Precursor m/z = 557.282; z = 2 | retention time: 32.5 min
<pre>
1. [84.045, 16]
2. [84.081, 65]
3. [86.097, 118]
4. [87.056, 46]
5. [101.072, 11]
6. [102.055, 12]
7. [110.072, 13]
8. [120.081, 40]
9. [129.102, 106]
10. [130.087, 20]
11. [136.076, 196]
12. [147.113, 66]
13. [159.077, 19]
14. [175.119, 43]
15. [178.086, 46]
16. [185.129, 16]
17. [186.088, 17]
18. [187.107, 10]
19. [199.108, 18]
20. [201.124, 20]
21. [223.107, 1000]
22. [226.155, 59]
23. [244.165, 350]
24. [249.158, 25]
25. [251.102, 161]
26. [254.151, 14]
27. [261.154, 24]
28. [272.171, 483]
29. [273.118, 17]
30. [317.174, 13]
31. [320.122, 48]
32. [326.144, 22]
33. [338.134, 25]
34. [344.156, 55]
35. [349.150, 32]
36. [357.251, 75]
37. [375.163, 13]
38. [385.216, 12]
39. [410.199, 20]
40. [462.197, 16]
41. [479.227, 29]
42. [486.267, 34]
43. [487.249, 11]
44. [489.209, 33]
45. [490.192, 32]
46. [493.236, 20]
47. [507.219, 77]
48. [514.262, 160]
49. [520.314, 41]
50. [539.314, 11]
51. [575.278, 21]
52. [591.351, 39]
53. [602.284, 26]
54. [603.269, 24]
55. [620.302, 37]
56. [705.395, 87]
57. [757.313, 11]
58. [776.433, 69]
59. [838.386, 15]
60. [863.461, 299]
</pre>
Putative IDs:
- SYSANAYLPK [secure]
Molecular formula: C51H76N12O16
Theoretical neutral mass: 1112.5502 Da
Backbone bonds with an ion: 8 of 9
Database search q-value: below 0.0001
From protein: Glucose-methanol-choline oxidoreductase N-terminal domain-containing protein (SMACR_00180, A0A8S9A8V0)
Location: 223-232
Species: Sordaria macrospora
Measured neutral mass: 1112.549 Da
What each peak is: 84.081 [immonium K-NH3], 86.097 [immonium L/I], 87.056 [immonium N], 129.102 [y1-H2O], 130.087 [y1-NH3], 136.076 [immonium Y], 147.113 [y1], 159.077 [internal SA], 186.088 [internal AN], 223.107 [a2], 226.155 [y2-H2O], 244.165 [y2], 251.102 [b2], 273.118 [internal SAN], 320.122 [b3-H2O], 338.134 [b3], 344.156 [internal SANA], 349.150 [internal NAY], 357.251 [y3], 520.314 [y4], 591.351 [y5], 705.395 [y6], 757.313 [b7], 776.433 [y7], 863.461 [y8]

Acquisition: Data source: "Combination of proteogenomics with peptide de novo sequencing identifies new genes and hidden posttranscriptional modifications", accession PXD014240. Sample origin: Sordaria macrospora. Sample details: strain: R19027 (wild type); genotype: wild type; genome: PRJNA391581; material: mycelium; time: 7 days; medium: BMM liquid medium; method: trypsin digestion, pH 8. Proteins were subjected to digestion with trypsin.